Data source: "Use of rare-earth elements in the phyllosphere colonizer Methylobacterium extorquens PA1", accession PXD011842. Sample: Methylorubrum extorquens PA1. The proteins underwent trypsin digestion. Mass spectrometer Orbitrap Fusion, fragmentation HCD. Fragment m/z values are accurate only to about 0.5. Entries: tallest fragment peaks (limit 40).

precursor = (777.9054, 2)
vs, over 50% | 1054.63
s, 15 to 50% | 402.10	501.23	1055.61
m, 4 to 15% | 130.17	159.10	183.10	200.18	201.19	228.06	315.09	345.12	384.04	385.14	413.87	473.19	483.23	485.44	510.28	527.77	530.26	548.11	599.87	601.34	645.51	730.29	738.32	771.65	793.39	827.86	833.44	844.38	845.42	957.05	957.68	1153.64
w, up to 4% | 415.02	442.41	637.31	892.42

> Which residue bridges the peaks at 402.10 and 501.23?
They sit 99.13 apart, and that matches valine (V) (residue mass 99.07).

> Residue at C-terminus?
Arginine, i.e. R.

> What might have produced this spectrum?
WSQVPLNEAGQIGR (prob. 99%)

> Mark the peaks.
345.12  y3
530.26  y5
601.34  y6
730.29  y7
844.38  y8
1054.63  y10
527.77  y10++
1153.64  y11
402.10  b3
501.23  b4
384.04  b3-H2O
483.23  b4-H2O
845.42  y8 M+1
1055.61  y10 M+1

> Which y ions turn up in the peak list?
y3, y5, y6, y7, y8, y10 and y11.

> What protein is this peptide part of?
Formyl transferase (KEC54_06055, A0AAX3WKS8), residues 275 to 288 (other genes whose proteins hold it: 2).

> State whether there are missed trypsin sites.
The peptide contains none.

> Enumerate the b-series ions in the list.
b3 and b4.